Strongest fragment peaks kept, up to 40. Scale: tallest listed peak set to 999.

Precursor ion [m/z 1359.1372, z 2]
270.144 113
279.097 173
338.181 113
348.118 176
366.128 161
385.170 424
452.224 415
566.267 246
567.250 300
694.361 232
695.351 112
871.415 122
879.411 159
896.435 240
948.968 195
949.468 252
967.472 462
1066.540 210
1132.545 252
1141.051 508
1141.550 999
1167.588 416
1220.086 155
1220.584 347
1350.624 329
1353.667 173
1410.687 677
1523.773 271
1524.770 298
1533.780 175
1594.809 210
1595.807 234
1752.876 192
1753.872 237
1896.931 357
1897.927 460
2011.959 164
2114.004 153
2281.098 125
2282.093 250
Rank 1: YDSAPATDGSGTALGWTVAW[+15.9949]KNNYR
Confidence: highly likely
Chemical formula: C120H173N33O40; Precursor error: +3.0 ppm; Explained intensity: 92%; Organism: Streptomyces avidinii; Neutral mass: 2716.260 Da; Order not shown by the fragments: Y1-D2, P5-T7, G9-S10, G11-T12, Y24-R25
Peak identities:
270.144 113 internal-PAT
279.097 173 b2
338.181 113 y2
348.118 176 b3-H2O
366.128 161 b3
385.170 424 internal-PATD
452.224 415 y3
566.267 246 y4
567.250 300 none
694.361 232 y5
695.351 112 none
871.415 122 none
879.411 159 y6-NH3
896.435 240 y6
948.968 195 y17²⁺
949.468 252 y17²⁺ iso1
967.472 462 y7
1066.540 210 y8
1132.545 252 y21-NH3²⁺
1141.051 508 y21²⁺
1141.550 999 y21²⁺ iso1
1167.588 416 y9
1220.086 155 y23²⁺
1220.584 347 y23²⁺ iso1
1350.624 329 precursor-NH3²⁺
1353.667 173 y10
1410.687 677 y11
1523.773 271 y12
1524.770 298 y12 iso1
1533.780 175 none
1594.809 210 y13
1595.807 234 y13 iso1
1752.876 192 y15
1753.872 237 y15 iso1
1896.931 357 y17
1897.927 460 y17 iso1
2011.959 164 y18
2114.004 153 none
2281.098 125 y21
2282.093 250 y21 iso1

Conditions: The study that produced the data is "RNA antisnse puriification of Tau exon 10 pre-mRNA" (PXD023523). Sample origin: Homo sapiens. Recorded for this sample: strain: SH-SY5Y; material: cells; genotype: stably expressing Tau minigene; treatment: GAPDH mRNA probe pull-down (control); extract: RNA antisense purification after UV crosslinking. Digestion: trypsin. Acquisition: HCD on Q Exactive HF.